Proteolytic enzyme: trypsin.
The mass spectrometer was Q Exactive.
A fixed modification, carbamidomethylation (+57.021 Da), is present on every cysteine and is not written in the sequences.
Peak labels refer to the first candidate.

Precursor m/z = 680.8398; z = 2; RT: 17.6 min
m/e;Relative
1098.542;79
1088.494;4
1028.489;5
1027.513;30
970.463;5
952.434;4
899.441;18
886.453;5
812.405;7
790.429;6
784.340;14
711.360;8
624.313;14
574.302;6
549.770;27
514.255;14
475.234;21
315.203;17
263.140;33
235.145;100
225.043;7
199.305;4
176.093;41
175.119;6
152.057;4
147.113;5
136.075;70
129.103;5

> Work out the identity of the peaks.
y1-H2O at 129.103, immonium Y at 136.075, y1 at 147.113, a2 at 235.145, b2 at 263.140, y3 at 315.203, y4 at 475.234, y10++ at 514.255, y11++ at 549.770, y5 at 574.302, y6 at 711.360, y7 at 812.405, b9 at 886.453, y8 at 899.441, y9 at 970.463, y10 at 1027.513, y11 at 1098.542

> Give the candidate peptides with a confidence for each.
  YVAGASTHVCPAK (prob. 99%)

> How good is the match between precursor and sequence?
Calculation gives m/z 680.8375, hence an error of +3.3 ppm.

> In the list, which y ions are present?
y1, y3, y4, y5, y6, y7, y8, y9, y10 and y11.